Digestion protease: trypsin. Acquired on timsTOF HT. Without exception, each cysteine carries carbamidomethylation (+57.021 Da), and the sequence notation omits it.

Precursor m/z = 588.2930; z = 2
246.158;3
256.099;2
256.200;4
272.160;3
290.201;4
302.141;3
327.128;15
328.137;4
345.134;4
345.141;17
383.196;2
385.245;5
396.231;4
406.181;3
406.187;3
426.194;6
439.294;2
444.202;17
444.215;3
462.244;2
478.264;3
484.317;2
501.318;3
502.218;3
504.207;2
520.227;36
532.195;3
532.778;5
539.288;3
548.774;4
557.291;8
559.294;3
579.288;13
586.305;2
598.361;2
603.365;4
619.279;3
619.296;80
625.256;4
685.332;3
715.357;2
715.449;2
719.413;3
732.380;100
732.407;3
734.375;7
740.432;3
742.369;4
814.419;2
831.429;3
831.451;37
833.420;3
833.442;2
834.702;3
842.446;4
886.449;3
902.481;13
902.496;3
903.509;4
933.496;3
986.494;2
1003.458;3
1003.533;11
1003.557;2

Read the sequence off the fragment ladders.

The 2+ precursor at m/z 588.2930 corresponds to a neutral mass of 1174.571 Da.

The y ions, taken from the C-terminus, build up from water plus a proton (19.018):
y2 246.158: +227.140 = a gap that may be A + R, or L/I + N, or Q + V (this step gives no order)
y3 406.187: +160.029 = C(+57.02)
y4 520.227: +114.040 = N
y5 619.296: +99.069 = V
y6 732.380: +113.084 = L/I
y7 831.451: +99.071 = V
y8 902.481: +71.030 = A
y9 1003.533: +101.052 = T
Last y ion to MH+: 172.05 = a gap that may be D + G (this step gives no order)

The b-ion series, read from the N-terminus, with a start of 1.007 (one proton):
b ion 345.141: +344.134 = an unread stretch
b ion 444.215: +99.074 = V
b ion 557.291: +113.076 = L/I

The steps fix [172.05 Da]TAVLVNC[227.140 Da], where a mass stands for residues that they leave open. Each L may be isoleucine.

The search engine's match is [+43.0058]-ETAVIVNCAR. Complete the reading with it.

- [+43.0058]-E: calculated 172.048, observed 172.05
- AR: calculated 227.138, observed 227.140
Whole peptide: calculated 1174.576 Da, measured 1174.571.

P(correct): 85%
Fragment matches: 246.158 = y2; 406.187 = y3; 520.227 = y4; 619.296 = y5; 732.380 = y6; 831.451 = y7; 902.481 = y8; 1003.533 = y9; 345.141 = b3; 444.215 = b4; 557.291 = b5; 502.218 = y4-H2O; 715.357 = y6-NH3; 814.419 = y7-NH3; 986.494 = y9-NH3; 327.128 = b3-H2O; 426.194 = b4-H2O; 539.288 = b5-H2O; 579.288 = parent-H2O++; 272.160 = TAV internal; 385.245 = TAVI internal